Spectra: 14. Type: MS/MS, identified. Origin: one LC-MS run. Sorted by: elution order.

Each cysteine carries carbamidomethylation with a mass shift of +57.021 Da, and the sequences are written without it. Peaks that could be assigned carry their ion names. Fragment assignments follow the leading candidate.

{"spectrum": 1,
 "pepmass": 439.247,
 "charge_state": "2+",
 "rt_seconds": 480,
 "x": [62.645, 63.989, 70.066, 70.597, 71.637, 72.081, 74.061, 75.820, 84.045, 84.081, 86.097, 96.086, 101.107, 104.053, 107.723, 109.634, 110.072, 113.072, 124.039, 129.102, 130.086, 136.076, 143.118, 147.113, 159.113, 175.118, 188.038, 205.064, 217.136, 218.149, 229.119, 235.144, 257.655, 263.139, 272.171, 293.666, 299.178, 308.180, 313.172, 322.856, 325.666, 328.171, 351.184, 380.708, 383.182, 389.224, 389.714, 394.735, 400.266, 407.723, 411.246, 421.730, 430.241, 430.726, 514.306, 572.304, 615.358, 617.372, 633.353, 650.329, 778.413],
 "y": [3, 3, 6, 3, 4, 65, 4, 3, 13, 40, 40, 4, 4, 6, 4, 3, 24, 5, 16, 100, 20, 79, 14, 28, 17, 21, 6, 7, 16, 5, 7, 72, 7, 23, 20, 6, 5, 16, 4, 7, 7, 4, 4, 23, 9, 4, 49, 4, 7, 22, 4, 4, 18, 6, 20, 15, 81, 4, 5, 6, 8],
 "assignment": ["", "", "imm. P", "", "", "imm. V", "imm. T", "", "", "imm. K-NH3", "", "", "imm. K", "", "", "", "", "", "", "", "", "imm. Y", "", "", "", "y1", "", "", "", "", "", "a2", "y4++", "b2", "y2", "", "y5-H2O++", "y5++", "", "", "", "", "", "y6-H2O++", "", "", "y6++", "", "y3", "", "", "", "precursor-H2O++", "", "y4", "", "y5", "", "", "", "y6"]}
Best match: VYTNKPR (prob. 0.99)
Order not fixed by the main ion series: none

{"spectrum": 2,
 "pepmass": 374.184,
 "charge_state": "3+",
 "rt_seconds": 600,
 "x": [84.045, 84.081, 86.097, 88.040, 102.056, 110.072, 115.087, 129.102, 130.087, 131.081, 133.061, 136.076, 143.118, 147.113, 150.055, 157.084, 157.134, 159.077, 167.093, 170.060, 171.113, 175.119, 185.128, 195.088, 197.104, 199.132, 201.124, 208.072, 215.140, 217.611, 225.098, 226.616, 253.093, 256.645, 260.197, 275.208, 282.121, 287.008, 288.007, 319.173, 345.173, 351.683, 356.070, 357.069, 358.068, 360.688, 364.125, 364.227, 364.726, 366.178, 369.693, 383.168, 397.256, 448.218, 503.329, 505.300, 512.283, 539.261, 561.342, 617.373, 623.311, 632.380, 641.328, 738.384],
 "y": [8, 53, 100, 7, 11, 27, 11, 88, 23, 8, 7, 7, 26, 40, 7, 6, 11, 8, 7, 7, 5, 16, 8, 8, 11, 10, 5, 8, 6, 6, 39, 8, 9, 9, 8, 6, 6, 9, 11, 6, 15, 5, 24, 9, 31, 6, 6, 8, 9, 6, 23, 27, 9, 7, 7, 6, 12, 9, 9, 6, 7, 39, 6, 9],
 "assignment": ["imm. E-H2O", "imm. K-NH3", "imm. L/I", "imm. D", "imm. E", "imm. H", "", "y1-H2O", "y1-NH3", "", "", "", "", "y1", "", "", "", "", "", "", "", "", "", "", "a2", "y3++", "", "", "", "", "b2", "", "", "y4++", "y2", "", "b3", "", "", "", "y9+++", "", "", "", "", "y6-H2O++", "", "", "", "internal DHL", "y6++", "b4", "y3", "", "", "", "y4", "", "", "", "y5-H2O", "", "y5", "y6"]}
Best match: SHGTPEDHLK (prob. 0.99)
Order not fixed by the main ion series: none

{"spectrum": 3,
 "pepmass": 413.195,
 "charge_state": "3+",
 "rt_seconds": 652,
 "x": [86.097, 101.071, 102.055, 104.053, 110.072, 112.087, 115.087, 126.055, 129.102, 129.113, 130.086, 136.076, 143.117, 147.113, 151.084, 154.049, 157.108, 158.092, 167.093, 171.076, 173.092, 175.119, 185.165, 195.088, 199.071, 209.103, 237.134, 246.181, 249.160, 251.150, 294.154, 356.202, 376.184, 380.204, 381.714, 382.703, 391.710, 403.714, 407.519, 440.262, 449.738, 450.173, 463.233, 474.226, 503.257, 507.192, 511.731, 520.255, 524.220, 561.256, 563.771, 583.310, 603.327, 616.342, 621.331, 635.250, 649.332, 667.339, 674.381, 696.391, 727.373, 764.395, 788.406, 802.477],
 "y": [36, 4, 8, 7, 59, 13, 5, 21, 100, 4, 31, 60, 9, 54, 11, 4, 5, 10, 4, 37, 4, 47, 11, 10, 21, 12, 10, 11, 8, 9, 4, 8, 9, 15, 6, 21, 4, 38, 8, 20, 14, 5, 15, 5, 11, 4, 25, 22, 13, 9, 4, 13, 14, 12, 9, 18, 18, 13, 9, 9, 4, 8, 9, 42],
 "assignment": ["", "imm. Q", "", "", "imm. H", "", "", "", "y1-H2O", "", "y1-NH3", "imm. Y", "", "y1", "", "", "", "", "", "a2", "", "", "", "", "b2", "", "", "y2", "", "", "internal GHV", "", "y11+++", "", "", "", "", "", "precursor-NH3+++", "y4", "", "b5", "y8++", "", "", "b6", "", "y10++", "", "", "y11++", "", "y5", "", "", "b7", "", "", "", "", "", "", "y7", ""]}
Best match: (pyro)-QSGGHGQYGHVK (prob. 0.99)
Order not fixed by the main ion series: G9-H10

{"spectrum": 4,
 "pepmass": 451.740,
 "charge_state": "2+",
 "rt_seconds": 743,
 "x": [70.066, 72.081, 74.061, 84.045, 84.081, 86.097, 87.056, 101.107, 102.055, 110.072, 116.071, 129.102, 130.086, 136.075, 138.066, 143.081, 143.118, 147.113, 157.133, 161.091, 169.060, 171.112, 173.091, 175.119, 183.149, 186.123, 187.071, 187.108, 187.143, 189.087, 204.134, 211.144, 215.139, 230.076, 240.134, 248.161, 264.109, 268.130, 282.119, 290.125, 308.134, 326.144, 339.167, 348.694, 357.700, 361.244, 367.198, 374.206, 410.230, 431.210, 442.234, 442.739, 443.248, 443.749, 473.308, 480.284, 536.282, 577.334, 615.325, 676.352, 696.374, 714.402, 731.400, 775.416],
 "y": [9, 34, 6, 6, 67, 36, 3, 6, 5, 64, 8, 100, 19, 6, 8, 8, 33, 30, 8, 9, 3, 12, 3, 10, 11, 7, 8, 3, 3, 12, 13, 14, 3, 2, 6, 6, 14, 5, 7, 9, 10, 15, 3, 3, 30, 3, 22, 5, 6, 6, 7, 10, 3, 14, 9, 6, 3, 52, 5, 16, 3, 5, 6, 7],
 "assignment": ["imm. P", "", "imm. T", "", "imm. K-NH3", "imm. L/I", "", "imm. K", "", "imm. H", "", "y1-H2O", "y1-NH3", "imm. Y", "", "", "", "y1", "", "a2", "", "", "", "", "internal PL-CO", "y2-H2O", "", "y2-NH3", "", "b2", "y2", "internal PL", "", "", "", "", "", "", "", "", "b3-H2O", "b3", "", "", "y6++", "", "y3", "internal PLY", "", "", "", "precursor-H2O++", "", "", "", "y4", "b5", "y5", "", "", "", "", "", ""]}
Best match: STHPLYGK (prob. 0.99)
Order not fixed by the main ion series: S1-T2

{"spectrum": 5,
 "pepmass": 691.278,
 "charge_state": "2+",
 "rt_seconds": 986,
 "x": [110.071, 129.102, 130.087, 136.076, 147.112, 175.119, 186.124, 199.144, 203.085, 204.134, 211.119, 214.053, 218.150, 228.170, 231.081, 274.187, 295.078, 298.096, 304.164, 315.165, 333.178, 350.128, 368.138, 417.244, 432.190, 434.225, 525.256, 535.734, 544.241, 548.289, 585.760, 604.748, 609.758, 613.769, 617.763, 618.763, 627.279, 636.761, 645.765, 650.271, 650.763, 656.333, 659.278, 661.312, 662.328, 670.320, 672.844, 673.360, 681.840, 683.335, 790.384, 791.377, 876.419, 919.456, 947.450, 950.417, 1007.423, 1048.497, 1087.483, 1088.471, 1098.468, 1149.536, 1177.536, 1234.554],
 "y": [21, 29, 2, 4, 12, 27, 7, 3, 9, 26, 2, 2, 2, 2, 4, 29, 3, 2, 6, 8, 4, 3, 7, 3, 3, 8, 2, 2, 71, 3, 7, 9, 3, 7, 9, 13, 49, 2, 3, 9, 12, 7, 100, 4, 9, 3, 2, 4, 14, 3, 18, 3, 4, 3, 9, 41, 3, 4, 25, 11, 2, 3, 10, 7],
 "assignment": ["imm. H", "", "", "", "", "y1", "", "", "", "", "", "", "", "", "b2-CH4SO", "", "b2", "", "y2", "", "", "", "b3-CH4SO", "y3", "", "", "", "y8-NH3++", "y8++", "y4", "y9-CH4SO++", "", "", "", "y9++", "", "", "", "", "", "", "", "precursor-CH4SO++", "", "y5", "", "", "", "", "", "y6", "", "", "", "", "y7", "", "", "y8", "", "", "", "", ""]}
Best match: M(ox)M(ox)HCQNMLER (prob. 0.99)
Order not fixed by the main ion series: none

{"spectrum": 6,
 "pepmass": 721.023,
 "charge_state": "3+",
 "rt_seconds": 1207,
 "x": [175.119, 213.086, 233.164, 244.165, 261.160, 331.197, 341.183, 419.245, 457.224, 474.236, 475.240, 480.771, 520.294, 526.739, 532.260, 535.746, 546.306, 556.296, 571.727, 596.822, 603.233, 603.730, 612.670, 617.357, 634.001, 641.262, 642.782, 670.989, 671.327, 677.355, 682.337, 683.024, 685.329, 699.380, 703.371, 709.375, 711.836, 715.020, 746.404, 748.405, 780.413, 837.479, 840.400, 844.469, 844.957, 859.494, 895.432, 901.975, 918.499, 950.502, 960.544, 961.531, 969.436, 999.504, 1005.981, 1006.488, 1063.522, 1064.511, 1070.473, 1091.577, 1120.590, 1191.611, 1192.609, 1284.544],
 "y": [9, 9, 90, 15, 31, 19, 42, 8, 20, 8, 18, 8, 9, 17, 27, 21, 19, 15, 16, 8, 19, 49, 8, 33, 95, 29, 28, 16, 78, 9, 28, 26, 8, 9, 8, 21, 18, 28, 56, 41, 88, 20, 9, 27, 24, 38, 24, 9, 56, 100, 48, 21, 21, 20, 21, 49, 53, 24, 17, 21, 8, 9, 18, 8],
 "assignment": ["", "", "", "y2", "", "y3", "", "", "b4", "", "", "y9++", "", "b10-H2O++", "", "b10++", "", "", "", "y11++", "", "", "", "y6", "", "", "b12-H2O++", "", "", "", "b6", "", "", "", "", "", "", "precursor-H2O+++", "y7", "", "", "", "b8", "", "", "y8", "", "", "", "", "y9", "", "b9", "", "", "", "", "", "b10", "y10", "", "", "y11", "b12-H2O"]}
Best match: EGRNPQTGETMTIEASKSPK (prob. 0.99)
Order not fixed by the main ion series: E1-N4, P5-Q6, T7-G8, A15-K17, P19-K20

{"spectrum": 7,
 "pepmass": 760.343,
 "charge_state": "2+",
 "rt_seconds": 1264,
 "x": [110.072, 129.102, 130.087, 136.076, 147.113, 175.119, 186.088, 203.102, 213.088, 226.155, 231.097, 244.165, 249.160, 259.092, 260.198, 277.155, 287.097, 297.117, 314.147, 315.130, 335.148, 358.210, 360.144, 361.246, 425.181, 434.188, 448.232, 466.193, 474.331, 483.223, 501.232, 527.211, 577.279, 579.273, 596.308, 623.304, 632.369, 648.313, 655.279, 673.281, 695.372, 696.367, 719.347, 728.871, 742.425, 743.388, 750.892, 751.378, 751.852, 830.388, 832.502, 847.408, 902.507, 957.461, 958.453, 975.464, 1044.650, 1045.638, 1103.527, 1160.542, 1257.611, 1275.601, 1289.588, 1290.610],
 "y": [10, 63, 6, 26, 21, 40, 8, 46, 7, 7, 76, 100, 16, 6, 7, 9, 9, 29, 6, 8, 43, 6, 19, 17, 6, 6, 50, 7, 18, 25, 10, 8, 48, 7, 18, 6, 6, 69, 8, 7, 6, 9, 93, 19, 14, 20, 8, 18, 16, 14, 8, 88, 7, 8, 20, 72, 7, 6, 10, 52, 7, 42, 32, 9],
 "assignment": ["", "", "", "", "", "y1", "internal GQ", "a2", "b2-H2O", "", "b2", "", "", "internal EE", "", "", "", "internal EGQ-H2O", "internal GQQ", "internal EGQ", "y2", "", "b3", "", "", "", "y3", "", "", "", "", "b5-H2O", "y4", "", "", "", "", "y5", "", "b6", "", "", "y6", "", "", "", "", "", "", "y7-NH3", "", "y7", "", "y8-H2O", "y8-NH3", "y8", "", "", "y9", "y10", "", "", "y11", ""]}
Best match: TEEGQQQAAEICR (prob. 0.99)
Order not fixed by the main ion series: T1-E2

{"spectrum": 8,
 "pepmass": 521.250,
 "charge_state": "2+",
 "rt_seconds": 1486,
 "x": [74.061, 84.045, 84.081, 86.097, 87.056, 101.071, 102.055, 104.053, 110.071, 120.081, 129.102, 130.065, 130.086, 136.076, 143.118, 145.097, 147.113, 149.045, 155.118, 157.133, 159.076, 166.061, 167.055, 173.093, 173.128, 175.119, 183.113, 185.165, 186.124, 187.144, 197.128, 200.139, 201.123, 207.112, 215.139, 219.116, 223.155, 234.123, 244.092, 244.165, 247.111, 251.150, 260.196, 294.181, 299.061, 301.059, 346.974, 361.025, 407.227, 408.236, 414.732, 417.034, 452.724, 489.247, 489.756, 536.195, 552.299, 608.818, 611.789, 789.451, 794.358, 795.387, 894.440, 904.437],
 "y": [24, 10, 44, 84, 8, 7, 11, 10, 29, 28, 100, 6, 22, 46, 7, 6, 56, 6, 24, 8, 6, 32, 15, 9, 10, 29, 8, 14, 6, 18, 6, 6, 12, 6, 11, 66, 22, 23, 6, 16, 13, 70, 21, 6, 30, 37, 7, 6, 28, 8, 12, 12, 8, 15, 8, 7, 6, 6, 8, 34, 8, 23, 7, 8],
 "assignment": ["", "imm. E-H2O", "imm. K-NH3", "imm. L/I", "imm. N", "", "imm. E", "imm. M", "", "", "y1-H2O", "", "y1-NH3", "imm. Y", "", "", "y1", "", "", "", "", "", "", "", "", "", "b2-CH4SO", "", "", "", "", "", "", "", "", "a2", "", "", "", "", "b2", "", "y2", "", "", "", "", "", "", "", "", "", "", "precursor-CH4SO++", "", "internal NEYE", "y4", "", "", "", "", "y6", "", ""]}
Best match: M(ox)VNEYEIK (prob. 0.99)
Order not fixed by the main ion series: M1-V2, N3-E4, Y5-E6

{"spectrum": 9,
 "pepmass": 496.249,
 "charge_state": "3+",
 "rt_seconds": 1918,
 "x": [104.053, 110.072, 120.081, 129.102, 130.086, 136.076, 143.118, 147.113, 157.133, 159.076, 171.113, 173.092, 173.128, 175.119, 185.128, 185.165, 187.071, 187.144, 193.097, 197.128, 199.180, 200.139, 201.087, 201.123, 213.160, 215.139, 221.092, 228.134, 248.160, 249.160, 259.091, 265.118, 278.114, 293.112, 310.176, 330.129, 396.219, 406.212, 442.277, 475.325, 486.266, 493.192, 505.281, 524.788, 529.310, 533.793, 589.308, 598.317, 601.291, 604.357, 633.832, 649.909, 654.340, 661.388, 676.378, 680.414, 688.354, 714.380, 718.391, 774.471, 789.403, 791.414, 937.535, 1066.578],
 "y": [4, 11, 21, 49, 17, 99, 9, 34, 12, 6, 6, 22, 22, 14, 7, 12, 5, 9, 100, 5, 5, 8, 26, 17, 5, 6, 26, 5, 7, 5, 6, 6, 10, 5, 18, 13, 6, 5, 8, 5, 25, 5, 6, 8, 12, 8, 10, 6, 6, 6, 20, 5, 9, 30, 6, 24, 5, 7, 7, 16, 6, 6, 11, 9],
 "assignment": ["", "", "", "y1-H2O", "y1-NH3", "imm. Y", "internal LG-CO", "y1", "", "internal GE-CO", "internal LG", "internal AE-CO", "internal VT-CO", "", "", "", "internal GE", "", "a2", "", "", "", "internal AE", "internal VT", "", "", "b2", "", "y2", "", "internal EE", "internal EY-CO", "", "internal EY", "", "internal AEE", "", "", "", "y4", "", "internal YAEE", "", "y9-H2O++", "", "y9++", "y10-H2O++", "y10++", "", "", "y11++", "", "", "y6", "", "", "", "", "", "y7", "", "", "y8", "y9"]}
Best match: GYAEEYLGEKVTK (prob. 0.90)
Order not fixed by the main ion series: G1-Y2, G8-E9, K10-V11

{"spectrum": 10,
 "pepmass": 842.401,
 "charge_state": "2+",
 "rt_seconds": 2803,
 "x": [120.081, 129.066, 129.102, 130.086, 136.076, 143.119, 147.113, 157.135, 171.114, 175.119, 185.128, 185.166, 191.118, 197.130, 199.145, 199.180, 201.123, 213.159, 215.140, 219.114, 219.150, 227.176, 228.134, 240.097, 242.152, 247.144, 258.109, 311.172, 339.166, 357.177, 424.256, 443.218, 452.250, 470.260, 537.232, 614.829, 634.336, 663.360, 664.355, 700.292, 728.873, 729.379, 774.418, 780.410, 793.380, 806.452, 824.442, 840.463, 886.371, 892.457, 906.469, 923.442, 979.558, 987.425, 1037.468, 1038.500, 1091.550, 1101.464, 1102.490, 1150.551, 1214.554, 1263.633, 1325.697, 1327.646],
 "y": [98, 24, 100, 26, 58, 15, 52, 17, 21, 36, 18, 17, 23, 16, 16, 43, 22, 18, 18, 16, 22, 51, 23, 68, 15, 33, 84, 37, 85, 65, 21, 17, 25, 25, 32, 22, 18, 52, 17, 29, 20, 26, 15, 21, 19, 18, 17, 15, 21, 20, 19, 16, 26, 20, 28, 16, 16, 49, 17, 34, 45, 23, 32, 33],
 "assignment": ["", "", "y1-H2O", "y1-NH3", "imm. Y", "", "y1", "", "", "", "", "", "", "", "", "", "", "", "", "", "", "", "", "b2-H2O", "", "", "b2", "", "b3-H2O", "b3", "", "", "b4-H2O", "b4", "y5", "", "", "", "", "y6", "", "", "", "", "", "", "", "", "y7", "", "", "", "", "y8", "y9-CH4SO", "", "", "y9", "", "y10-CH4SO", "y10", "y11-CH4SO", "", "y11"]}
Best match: EQVIINTWYGGEM(ox)K (prob. 0.90)
Order not fixed by the main ion series: E1-Q2, G10-M13

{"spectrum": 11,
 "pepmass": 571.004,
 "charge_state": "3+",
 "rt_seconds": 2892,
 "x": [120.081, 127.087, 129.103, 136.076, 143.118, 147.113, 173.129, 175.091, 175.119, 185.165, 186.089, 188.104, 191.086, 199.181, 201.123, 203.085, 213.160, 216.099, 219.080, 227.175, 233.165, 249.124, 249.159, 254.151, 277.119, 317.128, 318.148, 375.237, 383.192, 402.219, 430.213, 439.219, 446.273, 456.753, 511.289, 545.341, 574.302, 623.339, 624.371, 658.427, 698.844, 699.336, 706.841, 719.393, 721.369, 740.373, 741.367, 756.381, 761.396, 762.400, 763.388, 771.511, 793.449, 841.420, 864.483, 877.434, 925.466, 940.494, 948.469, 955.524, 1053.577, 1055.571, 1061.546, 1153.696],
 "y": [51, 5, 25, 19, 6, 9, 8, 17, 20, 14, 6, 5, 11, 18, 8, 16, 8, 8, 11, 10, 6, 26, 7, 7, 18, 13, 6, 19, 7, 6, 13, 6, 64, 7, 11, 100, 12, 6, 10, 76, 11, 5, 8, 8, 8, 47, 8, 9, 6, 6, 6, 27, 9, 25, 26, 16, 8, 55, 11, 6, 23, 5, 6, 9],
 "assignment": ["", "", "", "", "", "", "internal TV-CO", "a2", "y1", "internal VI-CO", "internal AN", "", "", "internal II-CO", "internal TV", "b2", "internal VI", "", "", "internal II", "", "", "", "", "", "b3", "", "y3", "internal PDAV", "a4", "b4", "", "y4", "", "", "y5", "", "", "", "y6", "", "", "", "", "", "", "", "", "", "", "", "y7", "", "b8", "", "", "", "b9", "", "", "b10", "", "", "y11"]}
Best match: MANLKPDAVIIVATVR (prob. 0.99)
Order not fixed by the main ion series: M1-A2, P6-A8, T14-V15
Probably mixed in: M(ox)AVGFMLAHPYGFTR/3 at m/z 571.94, with 219.080 b2, 318.148 b3, 740.373 y6, 877.434 y7, 948.469 y8

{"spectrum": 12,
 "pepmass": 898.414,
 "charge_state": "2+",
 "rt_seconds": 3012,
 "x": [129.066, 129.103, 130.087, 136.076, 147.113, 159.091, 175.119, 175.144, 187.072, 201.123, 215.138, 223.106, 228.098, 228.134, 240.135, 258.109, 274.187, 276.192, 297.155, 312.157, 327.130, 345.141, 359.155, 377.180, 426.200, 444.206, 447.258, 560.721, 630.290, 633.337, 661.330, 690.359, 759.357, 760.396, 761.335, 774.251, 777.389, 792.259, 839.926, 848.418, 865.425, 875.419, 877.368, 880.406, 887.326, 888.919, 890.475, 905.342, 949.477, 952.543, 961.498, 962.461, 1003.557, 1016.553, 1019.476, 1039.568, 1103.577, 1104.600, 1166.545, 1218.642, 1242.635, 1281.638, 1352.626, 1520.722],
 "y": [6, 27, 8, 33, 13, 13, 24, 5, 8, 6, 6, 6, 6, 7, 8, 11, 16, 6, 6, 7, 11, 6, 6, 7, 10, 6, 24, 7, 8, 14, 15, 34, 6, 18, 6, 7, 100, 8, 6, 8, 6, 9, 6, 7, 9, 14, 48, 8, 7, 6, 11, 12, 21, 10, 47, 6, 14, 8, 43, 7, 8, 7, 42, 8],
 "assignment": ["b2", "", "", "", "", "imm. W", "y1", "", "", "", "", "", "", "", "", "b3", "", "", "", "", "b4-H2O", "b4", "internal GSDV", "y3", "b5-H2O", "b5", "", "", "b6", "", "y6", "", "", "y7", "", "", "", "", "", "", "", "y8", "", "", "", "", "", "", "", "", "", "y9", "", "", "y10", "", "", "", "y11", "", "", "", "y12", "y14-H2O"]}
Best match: AGESVWFGSDVGQVSDR (prob. 0.99)
Order not fixed by the main ion series: A1-G2, G12-V14, S15-D16

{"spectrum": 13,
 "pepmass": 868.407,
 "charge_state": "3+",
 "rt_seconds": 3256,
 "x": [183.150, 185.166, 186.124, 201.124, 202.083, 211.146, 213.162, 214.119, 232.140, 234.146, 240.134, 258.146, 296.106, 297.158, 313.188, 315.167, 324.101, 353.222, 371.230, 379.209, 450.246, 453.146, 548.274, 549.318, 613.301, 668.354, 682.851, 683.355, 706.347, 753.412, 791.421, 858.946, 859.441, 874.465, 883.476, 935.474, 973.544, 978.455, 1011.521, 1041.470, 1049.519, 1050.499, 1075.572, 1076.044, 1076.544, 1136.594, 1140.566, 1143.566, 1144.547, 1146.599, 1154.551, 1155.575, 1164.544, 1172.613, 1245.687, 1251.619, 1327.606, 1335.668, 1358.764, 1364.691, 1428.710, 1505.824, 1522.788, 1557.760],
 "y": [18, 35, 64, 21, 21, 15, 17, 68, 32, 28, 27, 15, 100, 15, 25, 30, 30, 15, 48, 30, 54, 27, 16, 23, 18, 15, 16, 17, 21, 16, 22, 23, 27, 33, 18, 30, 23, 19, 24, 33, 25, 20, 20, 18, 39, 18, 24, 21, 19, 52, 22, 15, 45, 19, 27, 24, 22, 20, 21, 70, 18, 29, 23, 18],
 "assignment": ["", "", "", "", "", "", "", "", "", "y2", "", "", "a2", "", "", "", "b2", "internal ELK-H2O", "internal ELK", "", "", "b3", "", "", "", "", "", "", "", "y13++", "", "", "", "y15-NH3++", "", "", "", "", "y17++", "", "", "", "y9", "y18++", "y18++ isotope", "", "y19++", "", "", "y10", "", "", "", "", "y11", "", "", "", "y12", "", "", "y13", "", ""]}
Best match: CYEEEQCVFLVAELKNDIESK (prob. 0.90)
Order not fixed by the main ion series: C1-Y2, E5-V8, E13-E19, S20-K21

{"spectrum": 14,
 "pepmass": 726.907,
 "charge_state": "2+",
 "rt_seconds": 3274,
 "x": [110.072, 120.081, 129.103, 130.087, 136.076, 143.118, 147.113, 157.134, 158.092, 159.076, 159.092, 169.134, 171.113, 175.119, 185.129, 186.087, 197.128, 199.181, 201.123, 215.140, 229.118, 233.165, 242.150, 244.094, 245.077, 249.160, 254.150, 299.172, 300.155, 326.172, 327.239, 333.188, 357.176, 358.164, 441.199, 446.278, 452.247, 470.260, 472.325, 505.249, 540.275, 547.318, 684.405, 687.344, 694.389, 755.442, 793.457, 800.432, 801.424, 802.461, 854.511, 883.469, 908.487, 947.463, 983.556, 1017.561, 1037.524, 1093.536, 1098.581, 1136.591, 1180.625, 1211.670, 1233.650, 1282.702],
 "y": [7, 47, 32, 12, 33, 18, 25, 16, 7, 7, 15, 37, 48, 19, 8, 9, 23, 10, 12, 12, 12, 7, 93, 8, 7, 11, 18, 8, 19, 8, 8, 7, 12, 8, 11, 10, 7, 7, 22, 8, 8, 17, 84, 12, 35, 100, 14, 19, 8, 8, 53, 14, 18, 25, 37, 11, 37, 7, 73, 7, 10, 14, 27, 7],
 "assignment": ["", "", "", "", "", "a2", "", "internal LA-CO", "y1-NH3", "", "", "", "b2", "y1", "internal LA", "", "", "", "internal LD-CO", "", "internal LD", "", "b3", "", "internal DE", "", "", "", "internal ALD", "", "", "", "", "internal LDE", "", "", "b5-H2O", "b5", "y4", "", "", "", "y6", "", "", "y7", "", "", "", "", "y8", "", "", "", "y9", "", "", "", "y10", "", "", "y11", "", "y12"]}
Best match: GLALDEVAPDALLR (prob. 0.99)
Order not fixed by the main ion series: G1-L2, P9-D10, A11-L13

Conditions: The proteins underwent trypsin digestion.